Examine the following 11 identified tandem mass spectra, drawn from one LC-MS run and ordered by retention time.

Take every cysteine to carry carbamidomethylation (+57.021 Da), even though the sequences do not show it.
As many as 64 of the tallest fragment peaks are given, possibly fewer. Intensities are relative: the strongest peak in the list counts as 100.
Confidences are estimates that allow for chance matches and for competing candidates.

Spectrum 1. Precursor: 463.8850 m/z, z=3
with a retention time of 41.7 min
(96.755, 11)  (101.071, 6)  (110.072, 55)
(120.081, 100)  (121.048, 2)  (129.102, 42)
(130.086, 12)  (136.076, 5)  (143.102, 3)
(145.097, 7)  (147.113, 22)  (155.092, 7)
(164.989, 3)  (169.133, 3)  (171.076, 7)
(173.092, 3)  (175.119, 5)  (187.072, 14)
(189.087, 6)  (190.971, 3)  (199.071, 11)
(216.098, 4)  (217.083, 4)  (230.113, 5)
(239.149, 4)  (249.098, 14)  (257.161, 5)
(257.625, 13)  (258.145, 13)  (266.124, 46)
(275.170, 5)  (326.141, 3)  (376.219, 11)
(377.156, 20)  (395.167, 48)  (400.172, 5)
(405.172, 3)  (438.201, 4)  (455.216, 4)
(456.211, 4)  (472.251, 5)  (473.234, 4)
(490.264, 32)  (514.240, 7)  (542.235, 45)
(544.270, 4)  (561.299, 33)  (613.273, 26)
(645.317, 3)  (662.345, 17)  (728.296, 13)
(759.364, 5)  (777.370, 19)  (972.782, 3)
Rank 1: HQEFADTANTQK
Chance of being right: 99%
Mods: none | Molecular formula: C58H88N18O22 | Monoisotopic mass: 1388.6321 Da | Share of listed intensity explained: 88%
Peak identities: y1 at 147.113, y2 at 275.170, y3 at 376.219, y4 at 490.264, y5 at 561.299, y6 at 662.345, y7 at 777.370, b2 at 266.124, b3 at 395.167, b4 at 542.235, b5 at 613.273, b6 at 728.296, y1-H2O at 129.102, y1-NH3 at 130.086, y2-H2O at 257.161, y2-NH3 at 258.145, y4-H2O at 472.251, y4-NH3 at 473.234, y5-NH3 at 544.270, y6-NH3 at 645.317, y7-H2O at 759.364, b2-NH3 at 249.098, b3-H2O at 377.156, a4 at 514.240, internal-TA-CO at 145.097, internal-TA at 173.092, internal-AD at 187.072, internal-DT-CO at 189.087, internal-DT-H2O at 199.071, internal-NT at 216.098, internal-DT at 217.083, internal-TQ at 230.113, imm. Q at 101.071, imm. H at 110.072, imm. F at 120.081

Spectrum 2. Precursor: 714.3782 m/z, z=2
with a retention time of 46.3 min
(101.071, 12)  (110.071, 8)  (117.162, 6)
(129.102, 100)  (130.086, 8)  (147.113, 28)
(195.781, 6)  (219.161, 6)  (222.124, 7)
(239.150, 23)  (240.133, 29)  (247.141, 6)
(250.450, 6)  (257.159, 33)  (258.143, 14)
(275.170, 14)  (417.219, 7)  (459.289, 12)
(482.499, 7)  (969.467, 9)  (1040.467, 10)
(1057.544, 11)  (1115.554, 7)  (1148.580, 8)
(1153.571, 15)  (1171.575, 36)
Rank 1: KQGGPPTTSDAIQK
Chance of being right: 90%
Mods: none | Molecular formula: C60H102N18O22 | Monoisotopic mass: 1426.7416 Da | Share of listed intensity explained: 80%
Peak identities: y1 at 147.113, y2 at 275.170, y4 at 459.289, y10 at 1057.544, y12 at 1171.575, b2 at 257.159, b10 at 969.467, b12 at 1153.571, y1-H2O at 129.102, y1-NH3 at 130.086, y2-NH3 at 258.143, b2-H2O at 239.150, b2-NH3 at 240.133, imm. Q at 101.071

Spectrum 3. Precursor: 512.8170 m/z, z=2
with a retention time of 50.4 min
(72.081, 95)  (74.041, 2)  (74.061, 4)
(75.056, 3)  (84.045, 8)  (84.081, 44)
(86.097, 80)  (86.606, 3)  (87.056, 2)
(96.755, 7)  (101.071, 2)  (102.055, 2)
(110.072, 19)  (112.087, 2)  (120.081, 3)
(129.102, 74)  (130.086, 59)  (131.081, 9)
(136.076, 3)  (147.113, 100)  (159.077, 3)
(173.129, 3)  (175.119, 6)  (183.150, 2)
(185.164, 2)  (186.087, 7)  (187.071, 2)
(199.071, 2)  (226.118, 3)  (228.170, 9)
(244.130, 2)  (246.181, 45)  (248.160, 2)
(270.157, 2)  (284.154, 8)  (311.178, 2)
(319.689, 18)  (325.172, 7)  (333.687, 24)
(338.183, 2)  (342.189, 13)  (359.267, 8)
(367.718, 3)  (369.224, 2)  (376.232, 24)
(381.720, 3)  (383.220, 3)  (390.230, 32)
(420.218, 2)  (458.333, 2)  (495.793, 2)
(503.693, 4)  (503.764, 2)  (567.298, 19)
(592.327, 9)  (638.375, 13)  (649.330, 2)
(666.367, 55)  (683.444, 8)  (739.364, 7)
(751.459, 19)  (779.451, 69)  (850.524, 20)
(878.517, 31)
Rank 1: GQRPQVLVK
Chance of being right: 99%
Mods: none | Molecular formula: C45H81N15O12 | Monoisotopic mass: 1023.6189 Da | Share of listed intensity explained: 84%
Peak identities: y1 at 147.113, y2 at 246.181, y3 at 359.267, y4 at 458.333, y6 at 683.444, b2 at 186.087, b3 at 342.189, b5 at 567.298, b5^2 at 284.154, b6 at 666.367, b6^2 at 333.687, b7 at 779.451, b7^2 at 390.230, b8 at 878.517, y1-H2O at 129.102, y1-NH3 at 130.086, y2-H2O at 228.170, b6-NH3^2 at 325.172, b7-NH3^2 at 381.720, a6 at 638.375, a7 at 751.459, a8 at 850.524, internal-PQ at 226.118, imm. V at 72.081, imm. Q-NH3 at 84.045, imm. K-NH3 at 84.081, imm. L/I at 86.097, imm. Q at 101.071, imm. R-NH3 at 112.087

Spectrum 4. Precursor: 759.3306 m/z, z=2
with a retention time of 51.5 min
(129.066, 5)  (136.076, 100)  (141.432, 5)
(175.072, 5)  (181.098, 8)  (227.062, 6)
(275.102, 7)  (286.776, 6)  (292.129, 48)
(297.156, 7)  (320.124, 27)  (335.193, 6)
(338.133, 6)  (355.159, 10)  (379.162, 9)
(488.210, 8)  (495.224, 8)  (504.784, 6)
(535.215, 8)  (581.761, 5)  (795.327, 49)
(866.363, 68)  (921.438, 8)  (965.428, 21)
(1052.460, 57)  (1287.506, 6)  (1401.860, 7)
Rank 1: SSYQSVAGNECTSK
Chance of being right: 99%
Mods: only the fixed ones | Molecular formula: C60H96N18O26S | Monoisotopic mass: 1516.6464 Da | Share of listed intensity explained: 83%
Peak identities: y3 at 335.193, y4 at 495.224, y7 at 795.327, y8 at 866.363, y9 at 965.428, y10 at 1052.460, b2 at 175.072, b3 at 338.133, y11-H2O^2 at 581.761, b3-H2O at 320.124, b5-H2O at 535.215, internal-AG at 129.066, internal-YQ at 292.129, internal-SYQ at 379.162, imm. Y at 136.076

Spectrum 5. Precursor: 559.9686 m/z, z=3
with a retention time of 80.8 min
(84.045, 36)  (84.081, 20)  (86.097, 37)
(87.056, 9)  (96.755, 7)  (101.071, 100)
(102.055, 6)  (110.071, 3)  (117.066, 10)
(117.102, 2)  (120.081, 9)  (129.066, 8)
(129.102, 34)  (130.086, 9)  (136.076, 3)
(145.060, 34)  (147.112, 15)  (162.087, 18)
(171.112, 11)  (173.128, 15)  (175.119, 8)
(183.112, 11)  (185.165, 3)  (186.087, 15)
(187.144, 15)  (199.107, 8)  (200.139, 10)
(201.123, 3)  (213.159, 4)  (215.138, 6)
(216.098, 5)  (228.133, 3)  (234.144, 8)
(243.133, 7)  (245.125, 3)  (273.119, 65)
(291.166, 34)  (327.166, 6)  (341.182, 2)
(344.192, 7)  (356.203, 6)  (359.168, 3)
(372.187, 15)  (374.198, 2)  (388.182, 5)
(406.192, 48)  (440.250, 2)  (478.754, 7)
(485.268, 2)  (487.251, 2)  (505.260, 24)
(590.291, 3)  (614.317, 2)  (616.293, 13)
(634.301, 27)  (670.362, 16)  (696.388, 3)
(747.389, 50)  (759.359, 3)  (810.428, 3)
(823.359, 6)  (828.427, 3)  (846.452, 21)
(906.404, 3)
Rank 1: RQAVTNPTNTLYATK
Chance of being right: 90%
Mods: none | Molecular formula: C72H120N22O24 | Monoisotopic mass: 1676.8846 Da | Share of listed intensity explained: 34%
Peak identities: y1 at 147.112, y6 at 696.388, y7 at 810.428, b3 at 356.203, b6 at 670.362, y1-H2O at 129.102, y1-NH3 at 130.086, b6-NH3^2 at 327.166, imm. Q-NH3 at 84.045, imm. K-NH3 at 84.081, imm. L/I at 86.097, imm. N at 87.056, imm. Q at 101.071, imm. Y at 136.076

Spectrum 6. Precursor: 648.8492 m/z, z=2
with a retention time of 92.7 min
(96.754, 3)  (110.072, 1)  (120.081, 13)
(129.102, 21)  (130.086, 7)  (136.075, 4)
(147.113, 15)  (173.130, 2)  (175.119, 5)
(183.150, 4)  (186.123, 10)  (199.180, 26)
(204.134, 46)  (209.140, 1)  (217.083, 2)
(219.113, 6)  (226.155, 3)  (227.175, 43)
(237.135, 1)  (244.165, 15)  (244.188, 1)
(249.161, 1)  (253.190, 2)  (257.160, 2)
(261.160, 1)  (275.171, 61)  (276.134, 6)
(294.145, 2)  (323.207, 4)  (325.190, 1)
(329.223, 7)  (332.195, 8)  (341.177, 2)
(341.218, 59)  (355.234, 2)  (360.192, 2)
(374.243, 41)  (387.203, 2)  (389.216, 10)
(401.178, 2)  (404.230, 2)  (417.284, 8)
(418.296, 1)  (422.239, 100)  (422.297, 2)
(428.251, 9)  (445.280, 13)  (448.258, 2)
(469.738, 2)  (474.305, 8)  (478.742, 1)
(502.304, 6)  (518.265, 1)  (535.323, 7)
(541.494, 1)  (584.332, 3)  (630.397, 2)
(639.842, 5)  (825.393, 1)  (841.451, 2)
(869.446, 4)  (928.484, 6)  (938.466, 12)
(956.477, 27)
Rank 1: ERDGLNALSPPK
Chance of being right: 99%
Mods: none | Molecular formula: C55H93N17O19 | Monoisotopic mass: 1295.6834 Da | Share of listed intensity explained: 29%
Peak identities: y1 at 147.113, y2 at 244.165, y3 at 341.218, y4 at 428.251, y11^2 at 584.332, b3 at 401.178, b8 at 869.446, b9 at 956.477, b9^2 at 478.742, y1-H2O at 129.102, y1-NH3 at 130.086, y2-H2O at 226.155, y3-H2O at 323.207, b9-H2O at 938.466, b9-H2O^2 at 469.738, b10-H2O^2 at 518.265, a8 at 841.451, a9 at 928.484, precursor-H2O^2 at 639.842

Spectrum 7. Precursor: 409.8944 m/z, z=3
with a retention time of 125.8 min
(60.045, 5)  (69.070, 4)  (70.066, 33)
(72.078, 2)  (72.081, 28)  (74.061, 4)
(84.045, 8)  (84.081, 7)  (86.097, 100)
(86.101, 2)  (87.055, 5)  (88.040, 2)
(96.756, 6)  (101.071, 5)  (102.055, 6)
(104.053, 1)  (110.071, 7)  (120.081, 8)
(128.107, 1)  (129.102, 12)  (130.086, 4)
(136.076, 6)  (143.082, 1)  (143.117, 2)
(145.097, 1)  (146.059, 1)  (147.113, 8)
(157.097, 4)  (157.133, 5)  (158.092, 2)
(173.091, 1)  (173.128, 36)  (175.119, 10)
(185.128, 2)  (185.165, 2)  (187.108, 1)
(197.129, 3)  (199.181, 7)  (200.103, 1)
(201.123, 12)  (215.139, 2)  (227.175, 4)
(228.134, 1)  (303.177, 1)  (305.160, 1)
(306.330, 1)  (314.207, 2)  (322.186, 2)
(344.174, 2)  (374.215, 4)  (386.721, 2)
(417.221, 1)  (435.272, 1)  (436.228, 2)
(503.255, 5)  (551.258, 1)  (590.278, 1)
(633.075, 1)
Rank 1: SIILNPSEAQR
Chance of being right: 99%
Mods: none | Molecular formula: C52H90N16O18 | Monoisotopic mass: 1226.6619 Da | Share of listed intensity explained: 64%
Peak identities: y1 at 175.119, y2 at 303.177, y3 at 374.215, y4 at 503.255, y6^2 at 344.174, b2 at 201.123, b3 at 314.207, y1-NH3 at 158.092, a1 at 60.045, a2 at 173.128, internal-II-CO at 199.181, internal-AQ at 200.103, internal-II at 227.175, internal-LN at 228.134, imm. P at 70.066, imm. E-H2O at 84.045, imm. L/I at 86.097, imm. N at 87.055, imm. Q at 101.071, imm. E at 102.055

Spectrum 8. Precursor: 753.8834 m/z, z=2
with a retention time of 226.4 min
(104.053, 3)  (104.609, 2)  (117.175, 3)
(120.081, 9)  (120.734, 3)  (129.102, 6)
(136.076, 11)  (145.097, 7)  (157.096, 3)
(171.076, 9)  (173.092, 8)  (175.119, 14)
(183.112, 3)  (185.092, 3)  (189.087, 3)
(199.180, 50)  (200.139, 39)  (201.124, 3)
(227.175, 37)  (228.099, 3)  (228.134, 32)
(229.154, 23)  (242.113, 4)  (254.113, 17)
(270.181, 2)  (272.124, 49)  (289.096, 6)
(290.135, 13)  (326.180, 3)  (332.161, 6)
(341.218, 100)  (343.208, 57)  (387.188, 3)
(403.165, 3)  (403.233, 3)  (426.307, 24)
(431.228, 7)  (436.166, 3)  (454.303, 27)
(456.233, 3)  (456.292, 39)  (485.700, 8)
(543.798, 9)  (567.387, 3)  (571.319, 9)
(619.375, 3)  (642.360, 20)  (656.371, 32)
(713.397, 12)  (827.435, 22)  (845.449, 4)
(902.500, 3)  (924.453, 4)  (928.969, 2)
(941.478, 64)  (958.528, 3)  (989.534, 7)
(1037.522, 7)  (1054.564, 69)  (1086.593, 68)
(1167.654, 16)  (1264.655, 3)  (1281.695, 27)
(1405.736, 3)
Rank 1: STTMPSFVPSSLPR
Chance of being right: 99%
Mods: none | Molecular formula: C66H107N17O21S | Monoisotopic mass: 1505.7548 Da | Share of listed intensity explained: 23%
Peak identities: y1 at 175.119, y6 at 656.371, y8 at 902.500, y9 at 989.534, y10 at 1086.593, y10^2 at 543.798, b2 at 189.087, b3 at 290.135, b2-H2O at 171.076, b3-H2O at 272.124, b4-H2O at 403.165, internal-PSF at 332.161, internal-PSFV at 431.228, imm. M at 104.053, imm. F at 120.081
Probable second peptide in the scan: LINIINNAADIPAR/2 at m/z 754.43, with b2 at 227.175, b3 at 341.218, y3 at 343.208, b4 at 454.303, y4 at 456.292, b5 at 567.387, y5 at 571.319, y6 at 642.360, y7 at 713.397, y8 at 827.435, y9 at 941.478, y10 at 1054.564, y11 at 1167.654, y12 at 1281.695

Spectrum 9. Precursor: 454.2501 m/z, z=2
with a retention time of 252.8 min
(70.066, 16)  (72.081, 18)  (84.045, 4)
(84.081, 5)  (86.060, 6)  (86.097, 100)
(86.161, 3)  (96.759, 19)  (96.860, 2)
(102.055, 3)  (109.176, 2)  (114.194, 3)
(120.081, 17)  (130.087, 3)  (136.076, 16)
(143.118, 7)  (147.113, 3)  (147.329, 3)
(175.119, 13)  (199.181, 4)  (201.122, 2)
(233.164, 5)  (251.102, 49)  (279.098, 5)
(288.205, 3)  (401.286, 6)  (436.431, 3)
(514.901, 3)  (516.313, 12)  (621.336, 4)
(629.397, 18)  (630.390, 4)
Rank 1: DYLDLLR
Chance of being right: 95%
Mods: none | Molecular formula: C41H66N10O13 | Monoisotopic mass: 906.4811 Da | Share of listed intensity explained: 62%
Peak identities: y1 at 175.119, y2 at 288.205, y3 at 401.286, y4 at 516.313, y5 at 629.397, b2 at 279.098, a2 at 251.102, imm. L/I at 86.097, imm. Y at 136.076

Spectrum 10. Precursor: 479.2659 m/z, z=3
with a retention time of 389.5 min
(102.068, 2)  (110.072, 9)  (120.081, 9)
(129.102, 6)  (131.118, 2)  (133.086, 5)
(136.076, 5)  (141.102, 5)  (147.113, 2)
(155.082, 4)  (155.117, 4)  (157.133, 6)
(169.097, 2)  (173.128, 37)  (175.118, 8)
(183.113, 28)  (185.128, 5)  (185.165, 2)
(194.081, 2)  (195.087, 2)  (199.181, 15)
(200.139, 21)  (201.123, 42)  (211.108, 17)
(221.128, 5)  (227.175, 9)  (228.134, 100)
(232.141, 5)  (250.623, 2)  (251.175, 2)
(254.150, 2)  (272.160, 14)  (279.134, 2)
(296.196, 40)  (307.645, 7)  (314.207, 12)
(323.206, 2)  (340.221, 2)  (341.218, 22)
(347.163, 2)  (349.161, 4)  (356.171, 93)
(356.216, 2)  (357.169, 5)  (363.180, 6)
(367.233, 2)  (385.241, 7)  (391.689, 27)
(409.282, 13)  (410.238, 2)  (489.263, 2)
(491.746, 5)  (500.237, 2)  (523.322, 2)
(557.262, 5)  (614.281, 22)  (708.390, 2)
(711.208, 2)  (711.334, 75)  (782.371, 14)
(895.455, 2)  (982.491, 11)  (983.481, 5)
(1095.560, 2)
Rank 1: LNLLSLAPGGHMGR
Chance of being right: 99%
Mods: none | Molecular formula: C62H106N20O17S | Monoisotopic mass: 1434.7766 Da | Share of listed intensity explained: 89%
Peak identities: y1 at 175.118, y2 at 232.141, y3 at 363.180, y4 at 500.237, y4^2 at 250.623, y5 at 557.262, y5^2 at 279.134, y6 at 614.281, y6^2 at 307.645, y7 at 711.334, y7^2 at 356.171, y8 at 782.371, y8^2 at 391.689, y9 at 895.455, y10 at 982.491, y10^2 at 491.746, y11 at 1095.560, b2 at 228.134, b3 at 341.218, b2-NH3 at 211.108, b3-H2O at 323.206, b5-H2O at 523.322, a2 at 200.139, internal-AP-CO at 141.102, internal-PG at 155.082, internal-LA-CO at 157.133, internal-AP at 169.097, internal-LS-CO at 173.128, internal-LS-H2O at 183.113, internal-LA at 185.128, internal-GH at 195.087, internal-LL-CO at 199.181, internal-LS at 201.123, internal-LL at 227.175, internal-SLA-H2O at 254.150, internal-SLA at 272.160, internal-LLS-H2O at 296.196, internal-LLS at 314.207, internal-PGGH at 349.161, internal-LSLA at 385.241, imm. H at 110.072

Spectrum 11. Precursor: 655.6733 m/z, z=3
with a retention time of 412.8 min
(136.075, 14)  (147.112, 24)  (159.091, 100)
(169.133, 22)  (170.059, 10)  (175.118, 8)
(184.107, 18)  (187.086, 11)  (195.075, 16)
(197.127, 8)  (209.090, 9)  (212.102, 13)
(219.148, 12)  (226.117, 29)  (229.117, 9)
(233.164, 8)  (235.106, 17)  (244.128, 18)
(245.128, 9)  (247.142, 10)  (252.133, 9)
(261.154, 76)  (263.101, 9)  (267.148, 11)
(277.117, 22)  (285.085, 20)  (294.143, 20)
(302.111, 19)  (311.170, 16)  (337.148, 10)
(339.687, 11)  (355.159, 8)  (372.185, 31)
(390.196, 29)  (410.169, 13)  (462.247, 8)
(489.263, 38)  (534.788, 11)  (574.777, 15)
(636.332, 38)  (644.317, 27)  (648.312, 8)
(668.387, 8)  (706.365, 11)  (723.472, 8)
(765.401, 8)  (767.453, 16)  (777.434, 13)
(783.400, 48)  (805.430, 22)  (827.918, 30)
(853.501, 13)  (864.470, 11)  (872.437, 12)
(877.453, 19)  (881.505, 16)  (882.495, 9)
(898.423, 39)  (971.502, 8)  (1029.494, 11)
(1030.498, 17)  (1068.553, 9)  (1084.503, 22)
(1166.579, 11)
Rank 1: NPVARPFVWDFFVENK
Chance of being right: 99%
Mods: none | Molecular formula: C95H133N23O23 | Monoisotopic mass: 1963.9945 Da | Share of listed intensity explained: 65%
Peak identities: y1 at 147.112, y2 at 261.154, y3 at 390.196, y4 at 489.263, y5 at 636.332, y6 at 783.400, y7 at 898.423, y8 at 1084.503, y13^2 at 827.918, y14^2 at 877.453, b2 at 212.102, b3 at 311.170, y2-NH3 at 244.128, y3-H2O at 372.185, y3-NH3^2 at 187.086, b2-NH3 at 195.075, b3-NH3 at 294.143, b7-NH3 at 765.401, b8-NH3 at 864.470, a2 at 184.107, internal-PV-CO at 169.133, internal-PV at 197.127, internal-FV-CO at 219.148, internal-VE at 229.117, internal-DF-CO at 235.106, internal-PF at 245.128, internal-FV at 247.142, internal-DF at 263.101, internal-WD at 302.111, internal-DFF at 410.169, internal-PVARPF at 668.387, imm. W at 159.091

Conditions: The sample comes from Trichoplax sp. H2. Experimental condition: material: whole animals. The proteins underwent trypsin digestion. Instrument = Q Exactive; fragmentation = HCD.